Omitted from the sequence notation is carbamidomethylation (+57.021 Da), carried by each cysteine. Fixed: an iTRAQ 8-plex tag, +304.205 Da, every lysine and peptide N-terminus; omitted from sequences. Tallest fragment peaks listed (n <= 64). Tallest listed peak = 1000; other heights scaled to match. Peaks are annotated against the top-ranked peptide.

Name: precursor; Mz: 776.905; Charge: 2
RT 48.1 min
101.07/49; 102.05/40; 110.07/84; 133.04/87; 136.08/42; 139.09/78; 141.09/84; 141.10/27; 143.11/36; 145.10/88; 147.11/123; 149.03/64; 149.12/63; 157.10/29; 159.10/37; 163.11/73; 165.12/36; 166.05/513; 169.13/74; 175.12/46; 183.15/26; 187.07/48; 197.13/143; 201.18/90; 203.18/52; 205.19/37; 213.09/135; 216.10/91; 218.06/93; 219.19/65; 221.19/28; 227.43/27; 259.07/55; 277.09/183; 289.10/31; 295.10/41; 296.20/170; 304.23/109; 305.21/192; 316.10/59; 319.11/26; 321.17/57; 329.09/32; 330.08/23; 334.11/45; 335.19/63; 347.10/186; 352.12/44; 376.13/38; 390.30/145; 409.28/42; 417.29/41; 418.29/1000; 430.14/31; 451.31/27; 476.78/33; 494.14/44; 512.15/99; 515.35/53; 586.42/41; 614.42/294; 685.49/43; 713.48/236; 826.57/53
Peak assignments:
166.05,y1 +M[Oxidation]
295.10,y2 +E
352.12,y3 +G
512.15,y4 +C
418.29,b1 +L
515.35,b2 +P
614.42,b3 +V
713.48,b4 +V
826.57,b5 +I
277.09,y2-H2O
334.11,y3-H2O
494.14,y4-H2O
390.30,a1
586.42,a3
685.49,a4
169.13,int PV-CO
187.07,int GE
197.13,int PV
216.10,int SQ
218.06,int CG
289.10,int QC
296.20,int PVV
329.09,int CGE-H2O
347.10,int CGE
376.13,int SQC
409.28,int PVVI
101.07,Q immonium
102.05,E immonium
133.04,C(cam) immonium
Matches:
* LPVVISQCGEM[Oxidation] (almost certain)
Modified residues: oxidation on M11
Chemical formula: C59[13C]7H113N16[15N]O21S2
Monoisotopic mass: 1551.7944 Da
Bonds covered: 9 of 10
Species: Capra hircus
Observed mass: 1551.795 Da

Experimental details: Sample from Capra hircus. Conditions of this sample: strain: Anhui white goat; material: ovary; itraq mix: prepubertal and pubertal ovaries. Digestion: trypsin. Tandem mass spectra were obtained on Q Exactive HF.